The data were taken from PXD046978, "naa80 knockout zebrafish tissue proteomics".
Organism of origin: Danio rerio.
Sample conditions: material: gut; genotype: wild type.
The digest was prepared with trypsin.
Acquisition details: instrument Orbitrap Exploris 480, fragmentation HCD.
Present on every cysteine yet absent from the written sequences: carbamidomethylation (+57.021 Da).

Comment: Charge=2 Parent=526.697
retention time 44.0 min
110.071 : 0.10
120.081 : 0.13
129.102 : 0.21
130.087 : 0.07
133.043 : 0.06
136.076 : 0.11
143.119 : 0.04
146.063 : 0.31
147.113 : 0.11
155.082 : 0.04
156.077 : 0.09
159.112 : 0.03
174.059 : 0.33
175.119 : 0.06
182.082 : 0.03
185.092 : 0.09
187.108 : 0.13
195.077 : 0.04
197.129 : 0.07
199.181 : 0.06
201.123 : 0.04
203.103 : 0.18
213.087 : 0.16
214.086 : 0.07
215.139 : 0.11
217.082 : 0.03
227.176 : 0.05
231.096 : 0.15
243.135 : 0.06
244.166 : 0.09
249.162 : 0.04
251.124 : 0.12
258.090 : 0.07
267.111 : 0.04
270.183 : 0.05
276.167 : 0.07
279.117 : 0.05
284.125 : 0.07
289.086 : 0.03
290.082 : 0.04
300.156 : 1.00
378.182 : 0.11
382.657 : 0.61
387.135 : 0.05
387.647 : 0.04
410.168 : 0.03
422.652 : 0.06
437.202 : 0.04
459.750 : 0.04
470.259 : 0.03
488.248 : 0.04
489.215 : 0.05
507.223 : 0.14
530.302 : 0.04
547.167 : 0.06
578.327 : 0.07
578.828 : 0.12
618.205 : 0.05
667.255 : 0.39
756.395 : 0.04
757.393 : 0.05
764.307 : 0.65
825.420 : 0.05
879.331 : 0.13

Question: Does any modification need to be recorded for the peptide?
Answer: Affirmative: acetylation on the N-terminus.

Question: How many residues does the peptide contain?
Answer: Number of residues: 8.

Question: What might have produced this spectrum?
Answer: {"[Acetyl]-MDPCECAK": 0.99}

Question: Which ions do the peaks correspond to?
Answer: 147.113: y(1), 378.182: y(3), 507.223: y(4), 667.255: y(5), 764.307: y(6), 382.657: y(6)++, 879.331: y(7), 174.059: b(1), 289.086: b(2), 129.102: y(1)-H2O, 130.087: y(1)-NH3, 201.123: y(2)-NH3, 489.215: y(4)-H2O, 146.063: a(1), 387.135: internal PCE, 547.167: internal PCEC, 618.205: internal PCECA, 133.043: imm(C(cam))

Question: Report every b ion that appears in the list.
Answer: b1 and b2.

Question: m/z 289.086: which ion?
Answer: Assignment for m/z 289.086: b(2), i.e. the first 2 residues (MD), charge 1+.

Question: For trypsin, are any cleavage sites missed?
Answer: No missed cleavages.